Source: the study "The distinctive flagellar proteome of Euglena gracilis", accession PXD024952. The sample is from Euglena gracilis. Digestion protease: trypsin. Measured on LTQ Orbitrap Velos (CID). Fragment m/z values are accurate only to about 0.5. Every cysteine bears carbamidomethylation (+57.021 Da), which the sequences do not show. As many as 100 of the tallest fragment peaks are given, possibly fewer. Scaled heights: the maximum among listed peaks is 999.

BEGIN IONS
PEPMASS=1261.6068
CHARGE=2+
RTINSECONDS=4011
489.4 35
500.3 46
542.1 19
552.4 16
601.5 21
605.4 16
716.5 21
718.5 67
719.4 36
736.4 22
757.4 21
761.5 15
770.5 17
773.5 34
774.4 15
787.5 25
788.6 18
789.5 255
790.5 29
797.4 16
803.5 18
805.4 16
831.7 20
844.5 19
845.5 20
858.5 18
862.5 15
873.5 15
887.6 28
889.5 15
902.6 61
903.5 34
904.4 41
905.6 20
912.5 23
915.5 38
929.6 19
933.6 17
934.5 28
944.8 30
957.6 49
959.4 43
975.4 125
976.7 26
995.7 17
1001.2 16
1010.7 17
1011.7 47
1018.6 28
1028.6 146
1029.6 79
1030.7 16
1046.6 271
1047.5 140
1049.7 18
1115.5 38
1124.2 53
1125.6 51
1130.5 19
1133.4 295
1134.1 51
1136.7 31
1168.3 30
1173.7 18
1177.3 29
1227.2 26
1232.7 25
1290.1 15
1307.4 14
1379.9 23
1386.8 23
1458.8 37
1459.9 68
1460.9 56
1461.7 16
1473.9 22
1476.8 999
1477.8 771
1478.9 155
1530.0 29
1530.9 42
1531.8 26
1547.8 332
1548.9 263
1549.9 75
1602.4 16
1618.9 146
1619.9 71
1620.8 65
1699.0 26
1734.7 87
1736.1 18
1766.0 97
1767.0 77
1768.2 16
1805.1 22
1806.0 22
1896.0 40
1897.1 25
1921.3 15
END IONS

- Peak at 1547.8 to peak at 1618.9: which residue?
  Observed difference: 71.1. Matching residue: alanine (A). Residue mass: 71.0.

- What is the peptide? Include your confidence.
  GLSPCLEFAAPENSFIANDNTVR 0.99

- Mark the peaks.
  489.4 y4, 718.5 y6 +ND, 789.5 y7 +A, 902.6 y8 +I, 1049.7 y9 +F, 1136.7 y10 +S, 1476.8 y13 +PEN, 1547.8 y14 +A, 1618.9 y15 +A, 1766.0 y16 +F, 1133.4 y20^2, 757.4 b7, 975.4 b9 +FA, 1046.6 b10 +A, 1386.8 b13 +PEN, 1473.9 b14 +S, 1805.1 b17 +FIA, 1232.7 y11-H2O, 1458.8 y13-H2O, 1530.9 y14-NH3, 957.6 b9-H2O, 1028.6 b10-H2O, 1125.6 b11-H2O, 1018.6 a10, 719.4 y6 iso1, 790.5 y7 iso1, 903.5 y8 iso1, 1047.5 b10 iso1, 1477.8 y13 iso1, 1531.8 y14-NH3 iso1, 1548.9 y14 iso1, 1619.9 y15 iso1, 1767.0 y16 iso1, 1806.0 b17 iso1

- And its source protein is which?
  Ribulose bisphosphate carboxylase small subunit, chloroplastic (RBCS, P16881), residues 171 to 193.